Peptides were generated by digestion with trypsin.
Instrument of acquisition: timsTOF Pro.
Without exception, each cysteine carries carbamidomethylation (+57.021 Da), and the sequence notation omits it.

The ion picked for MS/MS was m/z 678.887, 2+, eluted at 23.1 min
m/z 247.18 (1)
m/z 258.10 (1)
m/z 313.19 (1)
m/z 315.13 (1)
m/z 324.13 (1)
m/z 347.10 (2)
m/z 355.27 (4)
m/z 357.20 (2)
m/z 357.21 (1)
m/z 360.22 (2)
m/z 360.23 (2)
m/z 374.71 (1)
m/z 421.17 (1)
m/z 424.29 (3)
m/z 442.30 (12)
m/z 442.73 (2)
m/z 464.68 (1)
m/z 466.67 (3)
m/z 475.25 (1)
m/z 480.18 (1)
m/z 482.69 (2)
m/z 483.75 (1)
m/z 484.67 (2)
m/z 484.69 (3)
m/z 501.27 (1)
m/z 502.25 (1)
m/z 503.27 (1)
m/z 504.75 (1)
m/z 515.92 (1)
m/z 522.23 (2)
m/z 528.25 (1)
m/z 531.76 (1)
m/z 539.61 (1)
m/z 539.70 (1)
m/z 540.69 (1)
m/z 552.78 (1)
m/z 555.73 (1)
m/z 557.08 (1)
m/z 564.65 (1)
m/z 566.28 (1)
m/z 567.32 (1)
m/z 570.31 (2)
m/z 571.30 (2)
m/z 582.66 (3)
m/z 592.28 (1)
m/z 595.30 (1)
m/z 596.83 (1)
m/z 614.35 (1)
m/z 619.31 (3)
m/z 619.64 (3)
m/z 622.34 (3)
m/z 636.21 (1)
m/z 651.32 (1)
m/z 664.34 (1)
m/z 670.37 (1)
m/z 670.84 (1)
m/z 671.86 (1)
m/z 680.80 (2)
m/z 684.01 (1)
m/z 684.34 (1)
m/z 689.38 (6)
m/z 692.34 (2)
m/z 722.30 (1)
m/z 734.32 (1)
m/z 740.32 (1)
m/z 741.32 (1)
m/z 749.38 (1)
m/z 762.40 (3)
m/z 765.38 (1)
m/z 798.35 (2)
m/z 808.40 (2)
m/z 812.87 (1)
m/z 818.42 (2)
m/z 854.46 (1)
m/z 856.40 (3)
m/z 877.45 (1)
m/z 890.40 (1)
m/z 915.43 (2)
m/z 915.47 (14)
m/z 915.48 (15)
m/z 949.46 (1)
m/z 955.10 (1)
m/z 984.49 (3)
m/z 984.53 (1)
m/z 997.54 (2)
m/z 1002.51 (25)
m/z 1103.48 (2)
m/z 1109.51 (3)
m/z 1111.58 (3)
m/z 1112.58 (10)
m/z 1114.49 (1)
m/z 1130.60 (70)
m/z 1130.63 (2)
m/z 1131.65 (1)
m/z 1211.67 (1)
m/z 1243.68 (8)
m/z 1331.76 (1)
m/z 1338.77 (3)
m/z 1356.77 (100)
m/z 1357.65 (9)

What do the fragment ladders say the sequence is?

The precursor at m/z 678.887 with charge 2+ has a neutral mass of 1355.759 Da.

Starting from water plus a proton (19.018), the y series reads from the C-terminus:
y? 360.23: +341.21 = an unread stretch
y? 475.25: +115.02 = D
y? 689.38: +214.13 = a gap, perhaps L/I + T
y? 818.42: +129.04 = E
y? 915.48: +97.06 = P
y? 1002.51: +87.03 = S
y? 1130.60: +128.09 = K
y? 1243.68: +113.08 = L/I
Going from the last y ion to the whole peptide (MH+): 113.09 = L/I

The b-ion series, read from the N-terminus, with a start of 1.007 (one proton):
b? 355.27: +354.26 = an unread stretch
b? 442.30: +87.03 = S
b? 997.54: +555.24 = an unread stretch
b? 1111.58: +114.04 = N
Difference between MH+ less water and the last b ion: 227.18 = a gap, perhaps K + V

Sequence with mass gaps: LLKSPE<214.13>DN<227.18>. I and L are not distinguished.

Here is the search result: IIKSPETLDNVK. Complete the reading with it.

- TL: calculated 214.132, observed 214.13
- VK: calculated 227.163, observed 227.18
Its calculated mass is 1355.766 Da, and the precursor gives 1355.759.

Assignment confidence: very strong, 99%
Annotated peaks:
1356.77 → parent
1130.60 → y10
1002.51 → y9
915.48 → y8
442.30 → b4
1112.58 → y10-H2O
1243.68 → y11
689.38 → y6
355.27 → b3
1111.58 → b10
424.29 → b4-H2O
622.34 → y11++
984.49 → y9-H2O
997.54 → b9
360.23 → y3
818.42 → y7
571.30 → y5-NH3
670.37 → parent-NH3++
475.25 → y4
596.83 → b11-H2O++